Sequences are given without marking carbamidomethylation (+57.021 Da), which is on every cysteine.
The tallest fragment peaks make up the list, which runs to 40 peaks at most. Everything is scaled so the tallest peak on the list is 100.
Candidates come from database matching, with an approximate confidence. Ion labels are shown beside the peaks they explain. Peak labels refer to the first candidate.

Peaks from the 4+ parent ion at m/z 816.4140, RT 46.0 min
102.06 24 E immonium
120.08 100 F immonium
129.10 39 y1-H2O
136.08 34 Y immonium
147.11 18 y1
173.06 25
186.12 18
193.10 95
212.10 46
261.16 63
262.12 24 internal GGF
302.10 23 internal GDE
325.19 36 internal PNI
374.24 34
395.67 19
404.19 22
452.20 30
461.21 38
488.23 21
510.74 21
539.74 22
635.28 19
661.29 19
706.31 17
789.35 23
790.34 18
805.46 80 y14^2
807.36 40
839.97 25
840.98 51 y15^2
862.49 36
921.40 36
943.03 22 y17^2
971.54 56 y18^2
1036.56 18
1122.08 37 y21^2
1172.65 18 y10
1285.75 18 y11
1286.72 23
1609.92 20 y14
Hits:
1. [+43.0058]-KYGKDATNVGDEGGFAPNILENKEGLELLK, 80%
2. K[+43.0058]YGKDATNVGDEGGFAPNILENKEGLELLK, 5%
The site of the modification is ambiguous.
Protein: Alpha-enolase (ENO1, P06733); Organism: Homo sapiens; Precursor neutral mass: 3261.627 Da

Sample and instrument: The material is from Homo sapiens. The sample: material: macrophage secretome; strain: primary macrophages; method: LC-MS/MS, Q Exactive. These are HCD spectra.